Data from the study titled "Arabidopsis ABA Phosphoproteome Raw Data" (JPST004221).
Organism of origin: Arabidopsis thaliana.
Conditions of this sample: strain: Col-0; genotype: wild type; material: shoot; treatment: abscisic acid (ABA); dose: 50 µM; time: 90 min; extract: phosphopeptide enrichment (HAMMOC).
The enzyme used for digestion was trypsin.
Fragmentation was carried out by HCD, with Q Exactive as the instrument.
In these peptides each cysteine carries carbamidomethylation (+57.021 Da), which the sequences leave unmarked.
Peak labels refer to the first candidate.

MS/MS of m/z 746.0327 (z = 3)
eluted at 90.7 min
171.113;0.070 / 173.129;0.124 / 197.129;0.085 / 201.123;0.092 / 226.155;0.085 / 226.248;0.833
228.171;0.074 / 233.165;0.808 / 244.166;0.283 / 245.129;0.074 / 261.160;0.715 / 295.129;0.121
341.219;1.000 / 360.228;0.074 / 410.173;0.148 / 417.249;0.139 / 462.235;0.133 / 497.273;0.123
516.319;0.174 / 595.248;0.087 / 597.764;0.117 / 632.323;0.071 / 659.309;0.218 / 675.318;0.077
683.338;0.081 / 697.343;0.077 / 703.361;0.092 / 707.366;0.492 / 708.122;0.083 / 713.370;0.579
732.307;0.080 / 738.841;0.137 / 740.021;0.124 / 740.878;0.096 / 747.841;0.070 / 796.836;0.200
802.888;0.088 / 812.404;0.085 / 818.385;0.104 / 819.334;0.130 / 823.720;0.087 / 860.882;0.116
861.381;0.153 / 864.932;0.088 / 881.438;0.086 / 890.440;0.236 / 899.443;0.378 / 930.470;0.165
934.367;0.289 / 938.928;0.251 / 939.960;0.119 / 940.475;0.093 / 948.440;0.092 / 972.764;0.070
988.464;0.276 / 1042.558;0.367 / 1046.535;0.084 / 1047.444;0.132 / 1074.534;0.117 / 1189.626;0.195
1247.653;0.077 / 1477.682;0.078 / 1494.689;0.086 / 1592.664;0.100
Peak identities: 244.166: y2 +PK; 341.219: y3 +P; 171.113: y3²⁺; 595.248: y5 +SS[+79.9663]; 732.307: y6 +H; 819.334: y7 +S; 410.173: y7²⁺; 934.367: y8 +D; 1047.444: y9 +L; 597.764: y10²⁺ +F; 1592.664: y14; 796.836: y14²⁺; 860.882: y15²⁺ +K; 938.928: y17²⁺ +GV; 988.464: y18²⁺ +V; 659.309: y18³⁺; 261.160: b2 +FL; 360.228: b3 +V; 417.249: b4 +G; 516.319: b5 +V; 1042.558: b10; 1189.626: b11 +F; 864.932: b16²⁺; 948.440: b17²⁺ +S[+79.9663]; 226.155: y2-H2O; 497.273: y5-H3PO4; 1494.689: y14-H3PO4; 747.841: y14-H3PO4²⁺; 899.443: b17-H3PO4²⁺; 233.165: a2; 713.370: p-H3PO4³⁺; 740.021: p-H2O³⁺; 228.171: VK internal; 861.381: y15²⁺ 13C
Best match: FLVGVKPADDFLDSHSS[+79.9663]PPK
Estimated confidence: good
Other contenders: FLVGVKPADDFLDSHS[+79.9663]SPPK [speculative]
The peaks do not settle the modification site.
Modifications: phosphorylation on S17; Elemental formula: C99H151N24O33P; Calculated monoisotopic mass: 2235.0613 Da; Share of listed intensity explained: 65%; Cleavages seen: 14 of 19; Neutral mass: 2235.076 Da